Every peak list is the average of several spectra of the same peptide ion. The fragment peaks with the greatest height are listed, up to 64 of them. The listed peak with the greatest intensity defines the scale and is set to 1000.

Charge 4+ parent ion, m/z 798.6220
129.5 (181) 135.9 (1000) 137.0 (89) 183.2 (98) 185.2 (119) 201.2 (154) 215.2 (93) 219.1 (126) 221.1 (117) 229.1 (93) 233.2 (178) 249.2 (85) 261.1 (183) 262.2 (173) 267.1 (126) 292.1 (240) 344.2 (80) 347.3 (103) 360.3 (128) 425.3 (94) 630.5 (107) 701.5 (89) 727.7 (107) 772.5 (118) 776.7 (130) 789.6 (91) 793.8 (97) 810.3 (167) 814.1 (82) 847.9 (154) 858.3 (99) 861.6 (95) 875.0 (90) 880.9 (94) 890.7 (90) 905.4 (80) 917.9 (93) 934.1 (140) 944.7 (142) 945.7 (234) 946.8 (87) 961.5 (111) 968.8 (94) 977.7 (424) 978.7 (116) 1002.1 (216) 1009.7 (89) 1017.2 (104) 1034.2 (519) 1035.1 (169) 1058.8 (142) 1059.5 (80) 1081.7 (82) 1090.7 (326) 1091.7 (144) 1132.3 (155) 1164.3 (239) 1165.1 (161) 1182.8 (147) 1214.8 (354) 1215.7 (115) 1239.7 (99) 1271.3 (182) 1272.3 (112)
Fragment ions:
861.6: y7
890.7: y14^2
934.1: y15^2
1034.2: y17^2
1090.7: y18^2
727.7: y18^3
1164.3: y19^2
1214.8: y20^2
810.3: y20^3
847.9: y21^3
292.1: b3
961.5: b17^2
905.4: b23^3
977.7: y16^2 or b25^3
135.9: Imm-Y
Likeliest peptide: AGYMEVLTFILSSHEENFDM[Oxidation]LNRTDDK - 0.99
Mods: oxidation on M20
Explained intensity: 40%
Bonds covered: 11 of 26
Order not fixed by the main ion series: A1-Y3, M4-V6, L11-S12, H14-N17, F18-M20, L21-R23, T24-K27

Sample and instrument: The biological source of the sample is Zea mays. Frag. method: HCD. Fragments were measured at unit resolution, so match them within 0.5 m/z.